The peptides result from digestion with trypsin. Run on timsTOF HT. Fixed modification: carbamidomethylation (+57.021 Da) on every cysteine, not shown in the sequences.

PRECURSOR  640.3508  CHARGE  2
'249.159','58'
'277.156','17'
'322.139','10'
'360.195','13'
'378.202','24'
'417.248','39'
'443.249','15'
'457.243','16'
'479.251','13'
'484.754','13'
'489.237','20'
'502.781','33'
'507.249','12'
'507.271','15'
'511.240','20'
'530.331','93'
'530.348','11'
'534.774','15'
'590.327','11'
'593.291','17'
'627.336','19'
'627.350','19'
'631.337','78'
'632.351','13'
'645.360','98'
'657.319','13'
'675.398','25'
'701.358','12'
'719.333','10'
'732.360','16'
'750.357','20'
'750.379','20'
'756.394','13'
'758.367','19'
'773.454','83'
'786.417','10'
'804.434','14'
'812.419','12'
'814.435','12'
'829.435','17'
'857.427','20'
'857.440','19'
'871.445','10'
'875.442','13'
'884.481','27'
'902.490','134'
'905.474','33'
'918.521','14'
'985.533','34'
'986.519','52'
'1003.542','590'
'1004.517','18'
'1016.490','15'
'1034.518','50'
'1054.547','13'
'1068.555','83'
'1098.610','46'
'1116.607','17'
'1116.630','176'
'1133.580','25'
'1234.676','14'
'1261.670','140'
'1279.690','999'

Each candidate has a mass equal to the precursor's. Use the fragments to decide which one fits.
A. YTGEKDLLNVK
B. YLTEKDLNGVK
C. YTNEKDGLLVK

Answer: B

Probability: 0.99
Peaks accounted for:
417.248 → y4
530.331 → y5
645.360 → y6
773.454 → y7
902.490 → y8
1003.542 → y9
1116.630 → y10
277.156 → b2
378.202 → b3
507.249 → b4
750.357 → b6
1034.518 → b9
1133.580 → b10
627.350 → y6-H2O
884.481 → y8-H2O
985.533 → y9-H2O
986.519 → y9-NH3
1098.610 → y10-H2O
360.195 → b3-H2O
489.237 → b4-H2O
732.360 → b6-H2O
249.159 → a2
479.251 → a4
631.337 → p-H2O 2+
1279.690 → p